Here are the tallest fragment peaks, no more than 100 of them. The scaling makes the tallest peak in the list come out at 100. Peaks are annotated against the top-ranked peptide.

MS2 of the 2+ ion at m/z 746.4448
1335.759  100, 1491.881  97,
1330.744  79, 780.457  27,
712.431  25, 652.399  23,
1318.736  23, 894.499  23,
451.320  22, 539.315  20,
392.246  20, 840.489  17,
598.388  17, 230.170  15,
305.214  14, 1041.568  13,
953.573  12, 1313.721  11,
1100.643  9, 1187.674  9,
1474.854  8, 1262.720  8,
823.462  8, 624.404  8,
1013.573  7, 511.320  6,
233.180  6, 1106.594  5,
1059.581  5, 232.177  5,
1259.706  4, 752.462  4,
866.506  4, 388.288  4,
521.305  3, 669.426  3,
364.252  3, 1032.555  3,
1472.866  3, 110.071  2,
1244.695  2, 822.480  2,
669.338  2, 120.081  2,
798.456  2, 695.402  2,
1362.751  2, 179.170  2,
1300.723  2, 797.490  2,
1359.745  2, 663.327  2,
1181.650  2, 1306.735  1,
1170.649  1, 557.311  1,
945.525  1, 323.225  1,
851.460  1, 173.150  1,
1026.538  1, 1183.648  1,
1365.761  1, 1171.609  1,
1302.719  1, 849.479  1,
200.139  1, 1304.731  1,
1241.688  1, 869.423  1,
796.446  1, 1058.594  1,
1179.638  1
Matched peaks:
- 120.081: imm(F)
- 305.214: whole tag
- 364.252: a1
- 392.246: b1
- 451.320: y1
- 511.320: a2
- 521.305: b2-H2O
- 539.315: b2
- 598.388: y2
- 624.404: a3
- 652.399: b3
- 695.402: y3-NH3
- 712.431: y3
- 752.462: a4
- 780.457: b4
- 822.480: y4-H2O
- 823.462: y4-NH3
- 840.489: y4
- 866.506: a5
- 894.499: b5
- 953.573: y5
- 1013.573: a6
- 1041.568: b6
- 1100.643: y6
- 1491.881: precursor
Putative IDs:
#1 (+304.21)-SFLQNFK(+304.21) (prob. 99%)
PTMs: a TMTpro tag on the N-terminus and a TMTpro tag on K7; Error: +0.5 ppm; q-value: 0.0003; Organism: Rattus norvegicus; Observed mass: 1490.875 Da; Residues whose order the peaks leave open: none

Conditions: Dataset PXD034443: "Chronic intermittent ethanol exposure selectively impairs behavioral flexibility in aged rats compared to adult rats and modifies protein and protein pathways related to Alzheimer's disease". The sample was taken from Rattus norvegicus. Conditions of this sample: material: hippocampus; time: young adult (8 weeks old at start); tmt mix: ethanol gavage and water gavage rats; fraction: 21. The protein sample was treated with trypsin for digestion. MS used: Q Exactive HF.